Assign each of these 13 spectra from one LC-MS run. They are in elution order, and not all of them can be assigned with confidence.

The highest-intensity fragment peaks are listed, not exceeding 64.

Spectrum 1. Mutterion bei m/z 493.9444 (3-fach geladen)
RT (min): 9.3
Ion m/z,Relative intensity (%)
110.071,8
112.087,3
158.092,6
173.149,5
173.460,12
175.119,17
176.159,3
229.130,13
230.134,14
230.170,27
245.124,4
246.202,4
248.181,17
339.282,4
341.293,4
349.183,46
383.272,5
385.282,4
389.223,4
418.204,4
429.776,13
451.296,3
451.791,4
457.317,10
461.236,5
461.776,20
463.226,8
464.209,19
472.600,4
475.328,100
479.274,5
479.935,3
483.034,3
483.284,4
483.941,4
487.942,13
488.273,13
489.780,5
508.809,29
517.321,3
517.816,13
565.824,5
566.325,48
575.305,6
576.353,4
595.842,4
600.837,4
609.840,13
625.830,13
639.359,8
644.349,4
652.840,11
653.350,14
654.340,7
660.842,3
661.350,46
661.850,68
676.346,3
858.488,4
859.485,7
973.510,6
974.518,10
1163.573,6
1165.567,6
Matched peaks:
- 112.087: R-17 immonium
- 158.092: y1-17
- 175.119: y1
- 230.170: tag ion
- 245.124: y2-17
- 349.183: y3
- 451.296: b4^2
- 464.209: y4
- 487.942: precursor-18^3
- 488.273: precursor-18^3 isotope
- 508.809: b5^2
- 566.325: b6^2
- 575.305: y8^2
- 600.837: b7-18^2
- 609.840: b7^2
- 644.349: b8-18^2
- 653.350: b8^2
Leading candidate: (tmt)-TVK(tmt)NDN(deam)SSR
Assignment confidence: 0.99
Bond coverage: 6 of 8 | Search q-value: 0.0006

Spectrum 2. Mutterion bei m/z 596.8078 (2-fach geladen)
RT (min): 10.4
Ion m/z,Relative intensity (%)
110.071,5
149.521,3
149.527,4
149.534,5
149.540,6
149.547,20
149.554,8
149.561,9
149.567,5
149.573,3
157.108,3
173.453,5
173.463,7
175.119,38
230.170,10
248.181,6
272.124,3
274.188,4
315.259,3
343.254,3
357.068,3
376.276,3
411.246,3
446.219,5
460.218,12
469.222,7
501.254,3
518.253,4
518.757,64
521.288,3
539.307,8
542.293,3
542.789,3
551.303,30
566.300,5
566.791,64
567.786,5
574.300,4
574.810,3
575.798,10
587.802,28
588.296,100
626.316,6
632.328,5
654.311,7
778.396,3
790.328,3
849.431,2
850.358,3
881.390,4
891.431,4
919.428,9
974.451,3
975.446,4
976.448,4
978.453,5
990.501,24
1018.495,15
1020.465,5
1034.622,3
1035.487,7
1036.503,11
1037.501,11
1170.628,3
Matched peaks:
- 110.071: H immonium
- 157.108: y1-18
- 175.119: y1
- 230.170: tag ion
- 274.188: y2
- 315.259: a1
- 343.254: b1
- 411.246: y3
- 460.218: b5^2
- 539.307: y4
- 587.802: precursor-18^2
- 588.296: precursor-17^2
- 626.316: a3
- 654.311: b3
- 850.358: y6
- 891.431: a5
- 919.428: b5
- 990.501: a6
- 1018.495: b6
Leading candidate: (tmt)-IC(cam)EQHVR with a sodium ion in place of a proton (+21.982 Da); the site is not settled
Assignment confidence: 0.90

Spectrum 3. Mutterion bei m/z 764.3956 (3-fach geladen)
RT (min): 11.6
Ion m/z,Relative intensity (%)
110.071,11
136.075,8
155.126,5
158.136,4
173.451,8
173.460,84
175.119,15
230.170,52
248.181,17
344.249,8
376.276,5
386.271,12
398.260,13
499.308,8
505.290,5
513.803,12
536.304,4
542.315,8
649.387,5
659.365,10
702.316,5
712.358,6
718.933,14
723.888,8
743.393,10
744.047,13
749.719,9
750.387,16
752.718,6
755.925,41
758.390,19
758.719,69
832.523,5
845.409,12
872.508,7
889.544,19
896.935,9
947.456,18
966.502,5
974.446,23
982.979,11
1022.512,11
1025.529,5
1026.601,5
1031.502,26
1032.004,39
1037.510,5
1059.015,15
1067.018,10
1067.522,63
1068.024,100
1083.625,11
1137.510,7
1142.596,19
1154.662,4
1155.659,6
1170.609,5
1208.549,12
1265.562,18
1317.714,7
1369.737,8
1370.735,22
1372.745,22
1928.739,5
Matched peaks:
- 110.071: H immonium
- 136.075: Y immonium
- 175.119: y1
- 230.170: tag ion
- 398.260: b2
- 499.308: b3
- 505.290: y7-17^2
- 513.803: y7^2
- 542.315: y8^2
- 659.365: y10^2
- 723.888: y11^2
- 758.390: precursor-18^3
- 758.719: precursor-17^3
- 832.523: y5
- 845.409: b6
- 872.508: y6-17
- 889.544: y6
- 896.935: y14^2
- 947.456: y15^2
- 974.446: b7
- 982.979: y16^2
- 1026.601: y7
- 1083.625: y8
- 1137.510: b8
- 1154.662: y9
- 1155.659: y9 isotope
- 1208.549: b9
- 1265.562: b10
- 1317.714: y10
Leading candidate: (tmt)-PATGC(cam)EEYAGHGQATK(tmt)R
Assignment confidence: 0.99
Bond coverage: 11 of 16 | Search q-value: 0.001

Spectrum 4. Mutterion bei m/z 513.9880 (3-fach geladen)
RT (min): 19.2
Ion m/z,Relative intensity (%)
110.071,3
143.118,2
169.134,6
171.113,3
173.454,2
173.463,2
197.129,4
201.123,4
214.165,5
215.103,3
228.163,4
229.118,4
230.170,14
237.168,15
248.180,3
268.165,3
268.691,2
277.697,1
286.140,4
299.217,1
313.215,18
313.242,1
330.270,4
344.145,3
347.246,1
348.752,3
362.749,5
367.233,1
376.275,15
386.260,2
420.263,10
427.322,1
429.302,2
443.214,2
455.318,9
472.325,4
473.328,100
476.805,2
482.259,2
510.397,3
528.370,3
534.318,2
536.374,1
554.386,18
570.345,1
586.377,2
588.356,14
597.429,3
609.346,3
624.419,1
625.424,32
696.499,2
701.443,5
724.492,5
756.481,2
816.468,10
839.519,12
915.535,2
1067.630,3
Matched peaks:
- 143.118: internal VA-28
- 169.134: internal PV-28
- 171.113: internal VA
- 197.129: internal PV
- 201.123: internal DL-28
- 215.103: internal VD
- 228.163: b2^2
- 229.118: internal DL
- 230.170: tag ion
- 237.168: y2^2
- 268.165: internal PVA
- 268.691: b3-18^2
- 277.697: b3^2
- 286.140: internal AVD
- 313.215: b4^2
- 330.270: a1
- 344.145: internal DLD
- 362.749: b5^2
- 367.233: internal PVAV
- 376.275: y1
- 420.263: b6^2
- 427.322: a2
- 443.214: internal VDLD
- 455.318: b2
- 473.328: y2
- 476.805: b7^2
- 482.259: internal PVAVD
- 534.318: b8^2
- 536.374: b3-18
- 554.386: b3
- 570.345: y3-18
- 588.356: y3
- 597.429: a4
- 625.424: b4
- 696.499: a5
- 701.443: y4
- 724.492: b5
- 816.468: y5
- 839.519: b6
- 915.535: y6
- 1067.630: b8
Leading candidate: K(tmt)PVAVDLDPK(tmt)
Assignment confidence: 0.95
Bond coverage: 8 of 9 | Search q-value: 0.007

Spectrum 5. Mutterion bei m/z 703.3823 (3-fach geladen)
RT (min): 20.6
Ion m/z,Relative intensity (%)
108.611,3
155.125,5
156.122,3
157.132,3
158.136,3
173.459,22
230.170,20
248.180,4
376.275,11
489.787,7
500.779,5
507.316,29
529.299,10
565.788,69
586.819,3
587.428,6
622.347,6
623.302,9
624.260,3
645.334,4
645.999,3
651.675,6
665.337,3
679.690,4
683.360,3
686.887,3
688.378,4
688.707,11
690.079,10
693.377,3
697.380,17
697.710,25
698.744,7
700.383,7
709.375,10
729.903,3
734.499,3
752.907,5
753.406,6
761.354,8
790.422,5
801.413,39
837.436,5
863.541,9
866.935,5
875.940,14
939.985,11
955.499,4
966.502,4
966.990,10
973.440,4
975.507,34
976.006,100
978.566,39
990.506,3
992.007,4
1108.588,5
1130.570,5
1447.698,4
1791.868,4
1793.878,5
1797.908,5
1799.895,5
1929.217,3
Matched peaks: no ion series assigned
Leading candidate: unidentified

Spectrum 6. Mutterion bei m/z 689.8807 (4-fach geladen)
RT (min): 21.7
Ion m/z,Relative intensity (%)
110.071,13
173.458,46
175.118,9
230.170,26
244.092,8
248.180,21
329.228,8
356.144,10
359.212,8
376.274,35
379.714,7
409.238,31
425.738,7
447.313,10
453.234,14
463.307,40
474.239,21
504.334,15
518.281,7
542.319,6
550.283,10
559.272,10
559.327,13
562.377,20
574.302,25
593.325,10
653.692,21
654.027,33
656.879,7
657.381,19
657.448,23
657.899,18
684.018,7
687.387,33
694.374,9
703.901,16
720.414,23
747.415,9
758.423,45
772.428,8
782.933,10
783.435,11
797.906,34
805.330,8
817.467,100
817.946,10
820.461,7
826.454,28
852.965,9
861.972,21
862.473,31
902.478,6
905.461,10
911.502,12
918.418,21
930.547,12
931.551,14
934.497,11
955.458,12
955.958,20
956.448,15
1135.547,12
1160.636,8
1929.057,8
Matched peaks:
- 230.170: tag ion
- 376.274: y1
- 463.307: y2
- 562.377: y3
- 703.901: b11^2
- 747.415: b12^2
- 772.428: y13-18^2
- 782.933: b13^2
- 783.435: b5-18
- 817.946: b14-17^2
- 820.461: y5
- 826.454: b14^2
- 852.965: b15-18^2
- 861.972: b15^2
- 862.473: b15^2 isotope
- 911.502: b16^2
- 934.497: y6
Leading candidate: (tmt)-SVDNRPQAPLVSASAVNEEVSK(tmt) picked at isotope +1
Assignment confidence: 0.90
Bond coverage: 10 of 21 | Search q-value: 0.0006

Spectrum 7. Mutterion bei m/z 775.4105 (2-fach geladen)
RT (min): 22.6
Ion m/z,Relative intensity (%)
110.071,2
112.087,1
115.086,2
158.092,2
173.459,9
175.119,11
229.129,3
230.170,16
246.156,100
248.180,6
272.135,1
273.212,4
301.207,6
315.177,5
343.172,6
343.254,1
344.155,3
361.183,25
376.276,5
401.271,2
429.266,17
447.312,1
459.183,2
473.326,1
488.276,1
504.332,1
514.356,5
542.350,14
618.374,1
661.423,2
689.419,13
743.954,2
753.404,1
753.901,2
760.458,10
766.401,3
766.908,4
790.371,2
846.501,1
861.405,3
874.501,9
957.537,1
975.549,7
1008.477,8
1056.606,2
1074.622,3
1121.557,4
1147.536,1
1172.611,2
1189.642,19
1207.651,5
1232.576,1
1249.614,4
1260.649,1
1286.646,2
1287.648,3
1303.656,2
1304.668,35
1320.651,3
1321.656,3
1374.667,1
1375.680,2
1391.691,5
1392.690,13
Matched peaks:
- 112.087: R-17 immonium
- 158.092: y1-17
- 175.119: y1
- 229.129: y2-17
- 230.170: tag ion
- 246.156: y2
- 273.212: a1
- 301.207: b1
- 343.172: y3-18
- 344.155: y3-17
- 361.183: y3
- 401.271: a2
- 429.266: b2
- 459.183: y4-17
- 514.356: a3
- 542.350: b3
- 661.423: a4
- 689.419: b4
- 760.458: b5
- 766.401: precursor-18^2
- 766.908: precursor-18^2 isotope
- 790.371: y7
- 846.501: a6
- 861.405: y8
- 874.501: b6
- 957.537: b7-18
- 975.549: b7
- 1008.477: y9
- 1056.606: b8-18
- 1074.622: b8
- 1121.557: y10
- 1172.611: b9-17
- 1189.642: b9
- 1249.614: y11
- 1287.648: b10-17
- 1304.668: b10
Leading candidate: (tmt)-AQIFANTVDN(deam)AR
Assignment confidence: 0.99
Bond coverage: 11 of 11 | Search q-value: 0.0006

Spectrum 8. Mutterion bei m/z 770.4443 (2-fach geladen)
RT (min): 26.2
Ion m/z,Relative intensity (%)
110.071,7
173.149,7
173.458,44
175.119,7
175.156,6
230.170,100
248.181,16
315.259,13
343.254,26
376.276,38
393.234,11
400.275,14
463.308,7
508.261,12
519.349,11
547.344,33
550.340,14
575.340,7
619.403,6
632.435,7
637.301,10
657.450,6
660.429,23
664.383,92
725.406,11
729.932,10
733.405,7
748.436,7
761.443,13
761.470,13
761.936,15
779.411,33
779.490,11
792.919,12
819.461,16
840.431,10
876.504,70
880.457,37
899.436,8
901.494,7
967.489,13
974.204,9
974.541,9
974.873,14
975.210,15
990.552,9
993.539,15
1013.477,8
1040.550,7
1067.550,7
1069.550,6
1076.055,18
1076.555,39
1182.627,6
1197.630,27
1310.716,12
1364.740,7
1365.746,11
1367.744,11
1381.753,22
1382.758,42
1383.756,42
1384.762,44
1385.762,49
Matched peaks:
- 230.170: tag ion
- 315.259: a1
- 343.254: b1
- 376.276: y1
- 400.275: b2
- 463.308: y2
- 519.349: a3
- 547.344: b3
- 550.340: y3
- 632.435: a4
- 660.429: b4
- 664.383: y4
- 761.443: precursor-18^2
- 761.470: b5
- 761.936: precursor-17^2
- 779.411: y5
- 876.504: b6
- 880.457: y6
- 990.552: b7
- 993.539: y7
- 1197.630: y9
Leading candidate: (tmt)-LGFITN(deam)NSSK(tmt)
Assignment confidence: 0.99
Bond coverage: 9 of 9 | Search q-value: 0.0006

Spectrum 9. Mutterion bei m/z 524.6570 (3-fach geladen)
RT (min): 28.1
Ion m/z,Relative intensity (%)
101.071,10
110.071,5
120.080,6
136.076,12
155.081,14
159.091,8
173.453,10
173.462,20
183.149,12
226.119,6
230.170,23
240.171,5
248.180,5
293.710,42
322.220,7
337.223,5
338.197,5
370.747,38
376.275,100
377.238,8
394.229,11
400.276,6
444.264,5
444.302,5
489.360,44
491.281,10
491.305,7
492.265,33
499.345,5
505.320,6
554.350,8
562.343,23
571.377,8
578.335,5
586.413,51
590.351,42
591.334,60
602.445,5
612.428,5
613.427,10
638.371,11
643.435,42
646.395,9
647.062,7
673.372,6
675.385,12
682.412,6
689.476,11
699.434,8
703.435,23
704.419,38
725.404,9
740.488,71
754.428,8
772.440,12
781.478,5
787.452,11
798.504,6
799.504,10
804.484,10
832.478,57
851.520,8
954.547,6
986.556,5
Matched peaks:
- 101.071: Q immonium
- 120.080: F immonium
- 155.081: internal PG
- 226.119: internal QP
- 230.170: tag ion
- 293.710: y3^2
- 322.220: y4^2
- 370.747: y5^2
- 376.275: y1
- 377.238: b1
- 489.360: y2
- 492.265: b2
- 586.413: y3
- 591.334: b3
- 643.435: y4
- 704.419: b4
- 740.488: y5
- 804.484: a5
- 832.478: b5
- 851.520: y6-17
- 986.556: b7
Leading candidate: (tmt)-FN(deam)VIQPGPIK(tmt)
Assignment confidence: 0.98
Bond coverage: 9 of 9

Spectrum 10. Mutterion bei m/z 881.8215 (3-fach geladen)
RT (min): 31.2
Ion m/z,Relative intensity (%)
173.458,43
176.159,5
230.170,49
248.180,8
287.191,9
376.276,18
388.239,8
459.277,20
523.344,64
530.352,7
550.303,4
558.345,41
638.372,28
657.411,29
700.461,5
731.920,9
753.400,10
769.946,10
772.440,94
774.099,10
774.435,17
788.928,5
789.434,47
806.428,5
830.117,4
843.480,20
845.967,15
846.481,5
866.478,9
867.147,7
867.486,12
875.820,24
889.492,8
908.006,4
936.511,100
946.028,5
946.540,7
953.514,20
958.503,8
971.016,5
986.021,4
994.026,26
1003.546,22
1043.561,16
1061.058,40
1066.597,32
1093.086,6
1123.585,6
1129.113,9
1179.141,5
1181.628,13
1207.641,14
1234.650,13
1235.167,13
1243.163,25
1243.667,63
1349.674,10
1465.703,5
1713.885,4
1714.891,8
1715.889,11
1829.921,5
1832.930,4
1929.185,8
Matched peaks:
- 230.170: tag ion
- 287.191: b1
- 376.276: y1
- 388.239: b2
- 459.277: b3
- 523.344: y2
- 530.352: a4
- 558.345: b4
- 638.372: y3
- 657.411: b5
- 731.920: b10^2
- 753.400: y4
- 769.946: y9^2
- 772.440: b6
- 789.434: b11^2
- 843.480: y10^2
- 845.967: b12^2
- 866.478: y5
- 875.820: precursor-18^3
- 889.492: b13^2
- 908.006: y11^2
- 936.511: y12^2
- 946.028: b14^2
- 953.514: y6
- 958.503: b8
- 994.026: y13^2
- 1003.546: b15^2
- 1043.561: y14^2
- 1061.058: b16^2
- 1066.597: y7
- 1093.086: y15^2
- 1179.141: y17^2
- 1181.628: y8
Leading candidate: (tmt)-GTAVVN(deam)GEFK(tmt)DLSLDDFK(tmt)
Assignment confidence: 0.99
Bond coverage: 17 of 17 | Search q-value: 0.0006

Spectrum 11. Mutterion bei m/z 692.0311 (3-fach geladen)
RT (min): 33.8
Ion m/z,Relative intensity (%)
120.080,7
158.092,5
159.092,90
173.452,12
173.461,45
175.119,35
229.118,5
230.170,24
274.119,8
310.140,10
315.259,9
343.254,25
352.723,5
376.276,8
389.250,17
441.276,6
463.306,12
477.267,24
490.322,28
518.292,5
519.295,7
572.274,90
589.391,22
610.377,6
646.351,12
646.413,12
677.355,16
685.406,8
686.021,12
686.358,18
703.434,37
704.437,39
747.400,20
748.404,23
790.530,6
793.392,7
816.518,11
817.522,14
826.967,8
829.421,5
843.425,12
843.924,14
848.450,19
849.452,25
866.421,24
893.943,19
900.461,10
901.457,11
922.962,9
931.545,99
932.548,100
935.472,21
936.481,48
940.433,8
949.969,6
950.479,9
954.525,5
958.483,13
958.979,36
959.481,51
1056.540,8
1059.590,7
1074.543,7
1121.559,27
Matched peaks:
- 120.080: F immonium
- 158.092: y1-17
- 159.092: W immonium
- 175.119: y1
- 230.170: tag ion
- 315.259: a1
- 343.254: b1
- 389.250: y3
- 490.322: b2
- 518.292: y4
- 589.391: b3
- 646.351: y5
- 646.413: b4
- 686.021: precursor-18^3
- 686.358: precursor-17^3
- 703.434: b5
- 747.400: y6
- 816.518: b6
- 848.450: y7
- 866.421: y15^2
- 935.472: y8
- 1121.559: y9
Leading candidate: (tmt)-LFVGGLDWSTTQETLR and a sodium ion in place of a proton (+21.982 Da), position not fixed by the fragments
Assignment confidence: 0.90

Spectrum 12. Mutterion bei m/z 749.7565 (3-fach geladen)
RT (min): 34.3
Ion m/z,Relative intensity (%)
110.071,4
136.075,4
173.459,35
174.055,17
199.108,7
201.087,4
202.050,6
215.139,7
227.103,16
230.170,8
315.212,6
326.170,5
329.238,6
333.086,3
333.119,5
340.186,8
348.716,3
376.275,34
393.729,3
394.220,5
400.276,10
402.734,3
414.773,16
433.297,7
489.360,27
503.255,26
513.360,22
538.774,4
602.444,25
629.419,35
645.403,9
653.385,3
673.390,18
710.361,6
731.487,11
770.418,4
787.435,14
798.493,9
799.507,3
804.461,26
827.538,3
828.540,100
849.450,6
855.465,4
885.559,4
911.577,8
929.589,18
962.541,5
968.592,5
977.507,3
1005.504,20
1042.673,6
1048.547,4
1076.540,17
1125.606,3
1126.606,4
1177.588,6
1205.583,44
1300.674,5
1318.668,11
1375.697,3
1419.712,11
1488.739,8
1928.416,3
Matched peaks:
- 199.108: internal TP
- 201.087: internal AE
- 215.139: internal LT
- 227.103: internal PE
- 230.170: tag ion
- 329.238: b1
- 333.119: internal NW(diox)
- 340.186: internal PEL
- 376.275: y1
- 400.276: b2
- 414.773: y5^2
- 489.360: y2
- 513.360: b3
- 602.444: y3
- 673.390: b4
- 731.487: y4
- 787.435: b5
- 828.540: y5
- 911.577: y6-18
- 929.589: y6
- 977.507: a6
- 1005.504: b6
- 1042.673: y7
- 1048.547: a7
- 1076.540: b7
- 1177.588: a8
- 1205.583: b8
- 1318.668: b9
- 1419.712: b10
Leading candidate: (tmt)-VALC(cam)NW(diox)AELTPELLK(tmt)
Assignment confidence: 0.90
Bond coverage: 14 of 14 | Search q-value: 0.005

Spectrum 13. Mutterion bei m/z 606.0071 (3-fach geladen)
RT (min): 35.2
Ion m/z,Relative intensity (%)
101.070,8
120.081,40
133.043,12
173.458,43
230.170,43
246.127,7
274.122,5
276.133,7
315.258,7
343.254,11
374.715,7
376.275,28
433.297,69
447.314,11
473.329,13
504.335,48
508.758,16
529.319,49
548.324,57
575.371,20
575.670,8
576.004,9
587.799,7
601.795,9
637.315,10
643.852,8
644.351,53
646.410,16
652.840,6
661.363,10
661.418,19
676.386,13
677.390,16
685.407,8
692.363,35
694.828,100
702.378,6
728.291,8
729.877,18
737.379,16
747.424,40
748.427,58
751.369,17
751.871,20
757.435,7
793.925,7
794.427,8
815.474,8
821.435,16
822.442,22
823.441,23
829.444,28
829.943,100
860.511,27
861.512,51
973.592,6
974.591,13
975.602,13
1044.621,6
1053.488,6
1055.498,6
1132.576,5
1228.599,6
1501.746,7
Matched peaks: no ion series assigned
Leading candidate: unknown

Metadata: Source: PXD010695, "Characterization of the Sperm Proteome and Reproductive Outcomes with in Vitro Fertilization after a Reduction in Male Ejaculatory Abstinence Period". The specimen is from Homo sapiens. Experimental condition: material: sperm from semen; clinical group: normal. Cleavage enzyme: trypsin. Which instrument and fragmentation? Orbitrap Fusion and HCD.